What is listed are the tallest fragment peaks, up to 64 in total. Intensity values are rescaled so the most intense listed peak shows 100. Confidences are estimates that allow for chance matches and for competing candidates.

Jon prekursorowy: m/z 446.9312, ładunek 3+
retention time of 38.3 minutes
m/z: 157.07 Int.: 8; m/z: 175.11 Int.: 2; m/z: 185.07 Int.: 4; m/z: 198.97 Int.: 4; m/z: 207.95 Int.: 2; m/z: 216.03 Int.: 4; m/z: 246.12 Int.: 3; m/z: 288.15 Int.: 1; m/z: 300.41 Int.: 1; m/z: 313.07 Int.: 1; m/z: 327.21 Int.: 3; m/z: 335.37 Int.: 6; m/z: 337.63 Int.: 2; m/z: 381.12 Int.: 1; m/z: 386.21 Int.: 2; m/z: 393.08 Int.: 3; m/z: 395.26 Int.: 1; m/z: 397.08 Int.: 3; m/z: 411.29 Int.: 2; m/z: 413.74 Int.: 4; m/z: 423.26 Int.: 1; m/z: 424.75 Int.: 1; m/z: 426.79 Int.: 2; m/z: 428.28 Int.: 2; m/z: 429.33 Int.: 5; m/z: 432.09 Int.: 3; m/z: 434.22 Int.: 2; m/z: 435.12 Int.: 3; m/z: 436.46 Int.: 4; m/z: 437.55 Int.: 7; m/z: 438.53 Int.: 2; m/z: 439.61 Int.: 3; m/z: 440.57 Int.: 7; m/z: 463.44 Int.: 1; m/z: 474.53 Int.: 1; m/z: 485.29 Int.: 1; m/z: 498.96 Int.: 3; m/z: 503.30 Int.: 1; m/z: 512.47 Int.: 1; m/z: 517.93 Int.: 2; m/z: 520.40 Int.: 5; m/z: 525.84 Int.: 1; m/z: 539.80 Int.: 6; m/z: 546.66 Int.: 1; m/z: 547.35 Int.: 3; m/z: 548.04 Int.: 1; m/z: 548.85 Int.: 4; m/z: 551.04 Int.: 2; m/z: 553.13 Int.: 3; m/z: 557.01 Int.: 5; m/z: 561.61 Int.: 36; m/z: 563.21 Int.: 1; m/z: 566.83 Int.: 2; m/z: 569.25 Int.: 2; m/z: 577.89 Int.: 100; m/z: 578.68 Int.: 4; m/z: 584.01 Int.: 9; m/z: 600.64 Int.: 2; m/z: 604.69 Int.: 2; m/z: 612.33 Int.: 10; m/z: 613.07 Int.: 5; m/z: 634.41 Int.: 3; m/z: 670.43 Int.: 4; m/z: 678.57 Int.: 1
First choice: AIDNVRPVVEVK (99%)
Chemical formula: C59H103N17O18 | Calculated monoisotopic mass: 1337.7667 Da | Bond coverage: 6 of 11 | Protein's organism: Acidithiobacillus caldus | Stretches of unproven order: N4-V5, P7-E10, V11-K12
Ions assigned: 577.89 y_10++; 157.07 a_2+; 520.40 y_9++; 185.07 b_2+; 670.43 y_6+; 413.74 y_7++; 634.41 y_11++; 547.35 b_10++; 246.12 y_2+

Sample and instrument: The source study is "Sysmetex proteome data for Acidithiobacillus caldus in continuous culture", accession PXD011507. The sample is from Acidithiobacillus caldus. Experimental condition: strain: DSM 8584; genome: GCF_000175575.2; setting: axenic continuous culture, 38 °C; medium: Mackintosh basal salt medium with 5 mM potassium tetrathionate, pH 2.0. The peptides result from digestion with trypsin. These are CID spectra acquired on LTQ Orbitrap Elite. Low-resolution MS/MS; allow 0.5 m/z on fragment masses.